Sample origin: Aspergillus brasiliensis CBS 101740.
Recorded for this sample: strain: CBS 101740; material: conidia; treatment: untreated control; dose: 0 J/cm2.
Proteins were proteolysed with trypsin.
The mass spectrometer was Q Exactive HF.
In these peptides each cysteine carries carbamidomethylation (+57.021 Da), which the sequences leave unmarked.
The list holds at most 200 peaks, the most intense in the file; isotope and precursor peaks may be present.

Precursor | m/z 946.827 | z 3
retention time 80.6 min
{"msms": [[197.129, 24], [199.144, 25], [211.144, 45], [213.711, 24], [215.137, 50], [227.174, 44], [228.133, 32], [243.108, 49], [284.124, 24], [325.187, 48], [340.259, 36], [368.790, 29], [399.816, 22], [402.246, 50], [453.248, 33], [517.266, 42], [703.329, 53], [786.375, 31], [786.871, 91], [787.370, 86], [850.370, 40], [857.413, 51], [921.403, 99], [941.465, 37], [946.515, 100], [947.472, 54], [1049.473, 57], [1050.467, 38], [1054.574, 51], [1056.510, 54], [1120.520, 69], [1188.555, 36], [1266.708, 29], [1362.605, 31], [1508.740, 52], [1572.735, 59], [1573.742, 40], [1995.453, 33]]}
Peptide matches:
  LLLLQGTADEIVPLNQAQAM(+15.99)ADDVQR: highly likely, 90%
Elemental formula: C121H204N34O42S
Theoretical neutral mass: 2837.4593 Da
Bonds covered: 12 of 25
Protein: Peptidase S9 prolyl oligopeptidase catalytic domain-containing protein (ASPBRDRAFT_44153, A0A1L9UI18)
Position in protein: 593-618
Taxon: Aspergillus brasiliensis
Neutral mass: 2837.459 Da
Stretches of unproven order: L4-E10, I11-V12, P13-L14, N15-Q16, A21-D22, V24-R26
Fragment ions:
197.13	internal-VP
211.14	internal-PL
227.17	b(2)
228.13	internal-LN
243.11	internal-NQ
325.19	internal-PLN
340.26	b(3)
402.25	y(3)
517.27	y(4)
703.33	y(6)
786.38	y(7)-CH4SO
786.87	y(14) 2+
787.37	y(14) 2+ isotope
850.37	y(7)
857.41	y(8)-CH4SO
921.40	y(8)
1049.47	y(9)
1050.47	y(9) isotope
1054.57	b(10)
1120.52	y(10)
1266.71	b(12)
1362.61	y(12)
1508.74	y(14)-CH4SO
1572.74	y(14)
1573.74	y(14) isotope